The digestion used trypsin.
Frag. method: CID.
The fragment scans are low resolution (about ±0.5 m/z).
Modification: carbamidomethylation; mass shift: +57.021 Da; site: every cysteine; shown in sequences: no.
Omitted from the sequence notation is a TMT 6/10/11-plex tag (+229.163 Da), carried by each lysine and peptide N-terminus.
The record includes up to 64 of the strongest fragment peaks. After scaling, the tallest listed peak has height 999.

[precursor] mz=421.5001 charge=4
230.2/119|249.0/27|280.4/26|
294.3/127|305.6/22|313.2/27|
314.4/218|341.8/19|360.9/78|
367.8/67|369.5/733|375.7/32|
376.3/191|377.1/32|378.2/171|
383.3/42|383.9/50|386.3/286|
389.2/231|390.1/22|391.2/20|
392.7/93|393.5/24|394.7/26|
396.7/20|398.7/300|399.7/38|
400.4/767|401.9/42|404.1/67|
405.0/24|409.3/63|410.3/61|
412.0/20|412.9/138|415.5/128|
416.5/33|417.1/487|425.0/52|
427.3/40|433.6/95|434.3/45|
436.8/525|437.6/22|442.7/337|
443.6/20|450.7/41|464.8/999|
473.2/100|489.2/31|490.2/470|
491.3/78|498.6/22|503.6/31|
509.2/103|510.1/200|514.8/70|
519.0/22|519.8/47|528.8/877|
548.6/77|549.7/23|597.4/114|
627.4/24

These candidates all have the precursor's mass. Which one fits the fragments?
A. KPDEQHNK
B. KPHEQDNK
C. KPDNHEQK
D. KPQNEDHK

Answer: A (KPDEQHNK). Totals of matched b and y ions: 14 for A, 7 for B, 7 for C and 6 for D.

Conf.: very strong, 99%
Peak identities:
376.3  y1
490.2  y2
627.4  y3
314.4  y3(2+)
378.2  y4(2+)
442.7  y5(2+)
294.3  b1(2+)
400.4  b3(2+)
464.8  b4(2+)
528.8  b5(2+)
597.4  b6(2+)
398.7  b6(3+)
436.8  b7(3+)
473.2  y2-NH3
417.1  precursor-H2O(4+)
377.1  y1 iso1
491.3  y2 iso1